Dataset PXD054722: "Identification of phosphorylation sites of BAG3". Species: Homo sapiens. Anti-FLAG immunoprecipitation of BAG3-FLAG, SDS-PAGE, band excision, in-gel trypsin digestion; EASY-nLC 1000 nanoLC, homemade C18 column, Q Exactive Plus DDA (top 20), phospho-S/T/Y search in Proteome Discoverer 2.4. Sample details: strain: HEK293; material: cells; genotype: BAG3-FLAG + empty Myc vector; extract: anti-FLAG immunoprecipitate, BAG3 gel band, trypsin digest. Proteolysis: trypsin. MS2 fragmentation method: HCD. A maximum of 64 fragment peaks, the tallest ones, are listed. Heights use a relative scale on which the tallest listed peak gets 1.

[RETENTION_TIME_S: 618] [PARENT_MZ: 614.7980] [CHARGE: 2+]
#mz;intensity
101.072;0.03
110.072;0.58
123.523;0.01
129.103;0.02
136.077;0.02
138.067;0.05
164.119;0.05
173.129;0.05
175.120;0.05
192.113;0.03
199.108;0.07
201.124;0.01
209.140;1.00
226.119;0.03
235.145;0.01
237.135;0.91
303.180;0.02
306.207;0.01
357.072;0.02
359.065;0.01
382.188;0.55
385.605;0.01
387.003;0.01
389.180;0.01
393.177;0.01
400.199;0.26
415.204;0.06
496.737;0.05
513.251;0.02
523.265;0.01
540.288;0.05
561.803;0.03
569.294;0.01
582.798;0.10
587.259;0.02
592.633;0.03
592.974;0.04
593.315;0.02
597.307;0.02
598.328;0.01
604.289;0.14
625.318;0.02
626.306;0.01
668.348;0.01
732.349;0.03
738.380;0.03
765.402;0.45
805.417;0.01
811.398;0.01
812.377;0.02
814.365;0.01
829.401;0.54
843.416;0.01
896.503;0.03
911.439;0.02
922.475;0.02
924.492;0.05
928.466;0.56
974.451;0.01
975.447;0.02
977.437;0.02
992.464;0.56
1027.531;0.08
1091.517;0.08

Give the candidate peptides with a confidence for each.
HVYPQPGM[Oxidation]QR 98%

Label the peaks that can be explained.
y1 175.120
y2 303.180
y5 604.289
y6 732.349
y7 829.401
y7 2+ 415.204
y8 992.464
y8 2+ 496.737
b2 237.135
b3 400.199
y5-CH4SO 540.288
y5-NH3 587.259
y6-CH4SO 668.348
y7-CH4SO 765.402
y7-NH3 812.377
y8-CH4SO 928.466
y8-NH3 975.447
y9-CH4SO 1027.531
b3-H2O 382.188
a2 209.140
parent-CH4SO 2+ 582.798
int(PQ) 226.119
int(YPQ) 389.180
immonium Q 101.072
immonium H 110.072
immonium Y 136.077

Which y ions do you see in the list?
y1, y2, y5, y6, y7 and y8.